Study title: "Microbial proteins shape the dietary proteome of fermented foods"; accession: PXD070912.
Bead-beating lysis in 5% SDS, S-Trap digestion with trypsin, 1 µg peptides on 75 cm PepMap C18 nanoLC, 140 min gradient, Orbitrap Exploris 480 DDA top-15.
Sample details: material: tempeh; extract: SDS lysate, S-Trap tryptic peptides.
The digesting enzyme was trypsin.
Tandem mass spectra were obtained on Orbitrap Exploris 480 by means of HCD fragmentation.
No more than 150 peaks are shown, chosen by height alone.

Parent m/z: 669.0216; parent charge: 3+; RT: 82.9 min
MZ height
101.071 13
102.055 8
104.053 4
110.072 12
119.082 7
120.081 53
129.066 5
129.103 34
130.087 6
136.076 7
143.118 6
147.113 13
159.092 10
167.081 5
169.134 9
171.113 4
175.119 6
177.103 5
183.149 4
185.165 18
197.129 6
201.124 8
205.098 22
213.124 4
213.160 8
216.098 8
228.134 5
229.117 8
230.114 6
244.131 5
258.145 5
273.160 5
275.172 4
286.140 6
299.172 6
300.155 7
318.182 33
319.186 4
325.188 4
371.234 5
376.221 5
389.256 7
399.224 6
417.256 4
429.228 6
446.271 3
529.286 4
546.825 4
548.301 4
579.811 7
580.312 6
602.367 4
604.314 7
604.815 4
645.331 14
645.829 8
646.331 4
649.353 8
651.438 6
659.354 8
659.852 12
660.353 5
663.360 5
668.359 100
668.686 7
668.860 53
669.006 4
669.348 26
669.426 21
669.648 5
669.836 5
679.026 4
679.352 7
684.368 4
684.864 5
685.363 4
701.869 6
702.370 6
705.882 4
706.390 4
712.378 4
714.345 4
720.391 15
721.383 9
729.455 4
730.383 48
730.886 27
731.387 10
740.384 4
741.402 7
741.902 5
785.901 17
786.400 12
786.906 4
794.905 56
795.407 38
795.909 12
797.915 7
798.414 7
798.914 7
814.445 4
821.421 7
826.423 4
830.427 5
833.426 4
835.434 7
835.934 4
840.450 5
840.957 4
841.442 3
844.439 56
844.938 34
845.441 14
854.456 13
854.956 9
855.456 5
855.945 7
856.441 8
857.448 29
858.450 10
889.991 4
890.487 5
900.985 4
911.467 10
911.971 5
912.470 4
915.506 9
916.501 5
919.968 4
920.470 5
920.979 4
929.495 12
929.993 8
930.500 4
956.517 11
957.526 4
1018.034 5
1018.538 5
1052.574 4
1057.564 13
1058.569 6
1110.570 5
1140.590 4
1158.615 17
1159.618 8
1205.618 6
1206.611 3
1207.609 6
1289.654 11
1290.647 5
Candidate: FGIVEGLMTTVHATTATQK, probability 0.99
PTMs: none | Elemental formula: C88H145N23O28S | Calculated monoisotopic mass: 2004.0350 Da | Precursor mass error: +4.0 ppm | Share of listed intensity explained: 58% | Bond coverage: 17 of 18 | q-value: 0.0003 | Measured neutral mass: 2004.043 Da
Matched peaks: 147.11 is y1 | 275.17 is y2 | 376.22 is y3 | 548.30 is y5 | 649.35 is y6 | 720.39 is y7 | 857.45 is y8 | 429.23 is y8^2 | 956.52 is y9 | 1057.56 is y10 | 529.29 is y10^2 | 1158.62 is y11 | 579.81 is y11^2 | 1289.65 is y12 | 645.33 is y12^2 | 701.87 is y13^2 | 730.38 is y14^2 | 794.91 is y15^2 | 844.44 is y16^2 | 900.99 is y17^2 | 929.50 is y18^2 | 205.10 is b2 | 318.18 is b3 | 129.10 is y1-H2O | 130.09 is y1-NH3 | 258.15 is y2-NH3 | 721.38 is y14-H2O^2 | 785.90 is y15-H2O^2 | 835.43 is y16-H2O^2 | 177.10 is a2 | 143.12 is GI-CO internal | 171.11 is GI internal | 185.17 is IV-CO internal | 201.12 is TV internal | 213.16 is IV internal | 229.12 is VE internal | 230.11 is TQ internal | 286.14 is VEG internal | 300.16 is EGL internal | 399.22 is GIVE internal | 101.07 is immonium Q | 102.06 is immonium E | 104.05 is immonium M | 110.07 is immonium H | 120.08 is immonium F | 319.19 is b3 13C | 580.31 is y11^2 13C | 645.83 is y12^2 13C | 646.33 is y12^2 13C2 | 702.37 is y13^2 13C | 730.89 is y14^2 13C | 731.39 is y14^2 13C2 | 786.40 is y15-H2O^2 13C | 786.91 is y15-H2O^2 13C2 | 795.41 is y15^2 13C | 795.91 is y15^2 13C2 | 835.93 is y16-H2O^2 13C | 844.94 is y16^2 13C | 845.44 is y16^2 13C2 | 858.45 is y8 13C | 929.99 is y18^2 13C | 930.50 is y18^2 13C2 | 957.53 is y9 13C | 1058.57 is y10 13C | 1159.62 is y11 13C | 1290.65 is y12 13C